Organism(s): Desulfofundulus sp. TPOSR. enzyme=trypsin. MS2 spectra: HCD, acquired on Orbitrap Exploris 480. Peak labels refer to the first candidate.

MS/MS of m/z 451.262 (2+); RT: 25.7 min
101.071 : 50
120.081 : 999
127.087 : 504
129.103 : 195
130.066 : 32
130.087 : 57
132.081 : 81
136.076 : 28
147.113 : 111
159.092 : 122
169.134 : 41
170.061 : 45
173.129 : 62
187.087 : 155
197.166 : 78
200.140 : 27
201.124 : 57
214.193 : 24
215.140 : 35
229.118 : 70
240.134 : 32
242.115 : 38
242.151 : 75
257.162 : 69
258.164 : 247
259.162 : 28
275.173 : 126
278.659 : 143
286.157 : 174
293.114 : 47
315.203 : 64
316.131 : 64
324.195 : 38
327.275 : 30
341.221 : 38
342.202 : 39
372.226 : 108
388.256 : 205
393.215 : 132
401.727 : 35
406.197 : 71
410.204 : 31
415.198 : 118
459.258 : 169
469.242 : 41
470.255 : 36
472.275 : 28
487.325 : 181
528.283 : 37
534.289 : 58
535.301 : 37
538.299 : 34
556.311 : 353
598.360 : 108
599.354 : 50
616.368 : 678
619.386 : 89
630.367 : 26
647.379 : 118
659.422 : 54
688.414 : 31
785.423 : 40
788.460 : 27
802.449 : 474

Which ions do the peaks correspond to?
y_1 (147.113) | y_2 (275.173) | y_3 (388.256) | y_4 (487.325) | y_5 (616.368) | y_6 (802.449) | y_6 2+ (401.727) | b_2 (286.157) | b_3 (415.198) | y_1-H2O (129.103) | y_1-NH3 (130.087) | y_2-H2O (257.162) | y_5-H2O (598.360) | y_6-NH3 (785.423) | y_6-NH3 2+ (393.215) | a_2 (258.164) | int(EVL-H2O) (324.195) | int(VLQ) (341.221) | int(EVL) (342.202) | int(WEVL) (528.283) | Imm-Q (101.071) | Imm-W (159.092)

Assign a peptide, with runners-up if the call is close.
1. VWEVLQK	99%
Likely also present: KIYELFPSGPAK, 3+, precursor 450.59. Ions: y_3 (315.203) | y_4 (372.226) | y_5 (459.258) | y_6 (556.311) | b_5 (647.379)